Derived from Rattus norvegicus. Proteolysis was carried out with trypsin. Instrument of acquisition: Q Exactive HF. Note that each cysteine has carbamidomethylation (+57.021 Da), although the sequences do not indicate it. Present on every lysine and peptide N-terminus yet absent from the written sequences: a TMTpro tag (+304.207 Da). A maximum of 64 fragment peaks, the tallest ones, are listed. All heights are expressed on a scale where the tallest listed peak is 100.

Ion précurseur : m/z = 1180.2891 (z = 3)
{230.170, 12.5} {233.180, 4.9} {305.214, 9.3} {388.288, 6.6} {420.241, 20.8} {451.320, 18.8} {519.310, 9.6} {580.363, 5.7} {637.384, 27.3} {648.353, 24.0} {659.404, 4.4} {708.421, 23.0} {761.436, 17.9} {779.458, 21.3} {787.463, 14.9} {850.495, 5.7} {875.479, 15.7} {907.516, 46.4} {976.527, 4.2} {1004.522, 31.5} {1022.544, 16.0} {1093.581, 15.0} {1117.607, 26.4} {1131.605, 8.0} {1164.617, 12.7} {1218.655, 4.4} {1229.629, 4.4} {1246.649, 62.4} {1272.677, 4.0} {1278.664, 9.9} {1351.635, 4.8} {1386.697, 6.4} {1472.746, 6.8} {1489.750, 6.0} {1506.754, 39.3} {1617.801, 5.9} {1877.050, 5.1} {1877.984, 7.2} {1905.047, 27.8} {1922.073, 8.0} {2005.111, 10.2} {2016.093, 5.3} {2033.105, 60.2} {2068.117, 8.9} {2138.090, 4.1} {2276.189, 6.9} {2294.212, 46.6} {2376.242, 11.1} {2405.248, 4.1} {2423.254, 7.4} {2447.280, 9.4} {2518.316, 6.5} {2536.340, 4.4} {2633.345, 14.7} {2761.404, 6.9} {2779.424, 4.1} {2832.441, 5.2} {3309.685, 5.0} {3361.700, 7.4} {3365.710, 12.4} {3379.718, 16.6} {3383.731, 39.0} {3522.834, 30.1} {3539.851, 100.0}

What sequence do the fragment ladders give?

Precursor (3+) at m/z 1180.2891: neutral mass 3537.845 Da.

From a start of water plus a proton (19.018), the y ions read from the C-terminal end:
y1 451.320: +432.302 = K(+304.21)
y2 580.363: +129.043 = E
y3 637.384: +57.021 = G
y4 708.421: +71.037 = A
y5 779.458: +71.037 = A
y6 850.495: +71.037 = A
y7 907.516: +57.021 = G
y8 1022.544: +115.028 = D
y9 1093.581: +71.037 = A
y10 1164.617: +71.036 = A
y11 1278.664: +114.047 = N
y13 1506.754: +228.090 = a gap that could be M + P, or N + N
Delta (MH+ - last y): 2032.10 = an open gap

Beginning at a proton (1.007), read the b ions from the N-terminus:
b1 420.241: +419.234 = D with the terminal +304.21
b2 519.310: +99.069 = V
b3 648.353: +129.043 = E
b4 761.436: +113.083 = L/I
b5 875.479: +114.043 = N
b6 1004.522: +129.043 = E
b7 1117.607: +113.085 = L/I
b8 1246.649: +129.042 = E
b10 1472.746: +226.097 = a gap that could be E + P
b11 1905.047: +432.301 = K(+304.21)
b12 2033.105: +128.058 = Q

Result: DVELNELE[226.097 Da]KQ[228.090 Da]NAADGAAAGEK, incomplete where a mass is shown. L is written for L/I.

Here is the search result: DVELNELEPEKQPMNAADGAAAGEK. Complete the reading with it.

226.097 Da is PE, whose residues add up to 226.095.
228.090 Da is PM, whose residues add up to 228.093.
Its calculated mass is 3537.844 Da, and the precursor gives 3537.845.

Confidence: near certain, 99%
Peak assignments: 451.320 -> y1; 580.363 -> y2; 637.384 -> y3; 708.421 -> y4; 779.458 -> y5; 850.495 -> y6; 907.516 -> y7; 1022.544 -> y8; 1093.581 -> y9; 1164.617 -> y10; 1278.664 -> y11; 1506.754 -> y13; 420.241 -> b1; 519.310 -> b2; 648.353 -> b3; 761.436 -> b4; 875.479 -> b5; 1004.522 -> b6; 1117.607 -> b7; 1246.649 -> b8; 1472.746 -> b10; 1905.047 -> b11; 2033.105 -> b12; 2276.189 -> y17-NH3; 2518.316 -> y19-NH3; 2761.404 -> y21-NH3; 1229.629 -> b8-NH3; 2016.093 -> b12-NH3; 976.527 -> a6; 1218.655 -> a8; 1877.050 -> a11; 2005.111 -> a12; 659.404 -> internal PEK; 787.463 -> internal PEKQ; 305.214 -> whole tag